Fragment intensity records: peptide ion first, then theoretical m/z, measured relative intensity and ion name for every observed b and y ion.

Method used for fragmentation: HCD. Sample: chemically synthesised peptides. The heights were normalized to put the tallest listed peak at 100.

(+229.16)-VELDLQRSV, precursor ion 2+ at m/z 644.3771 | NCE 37
118.086 = 4 y1
205.118 = 18 y2
329.239 = 34 b1
361.219 = 8 y3
458.281 = 36 b2
489.278 = 5 y4
542.322 = 25 b7^2+
571.365 = 14 b3
585.838 = 7 b8^2+
602.362 = 78 y5
686.392 = 100 b4
717.389 = 5 y6
799.476 = 19 b5
830.473 = 10 y7
927.535 = 8 b6
959.516 = 13 y8

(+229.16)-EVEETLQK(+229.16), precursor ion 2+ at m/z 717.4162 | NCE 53
359.213 = 100 b1
376.276 = 12 y1
458.281 = 23 b2
504.334 = 5 y2
587.324 = 26 b3
617.418 = 1 y3
716.366 = 13 b4
817.414 = 2 b5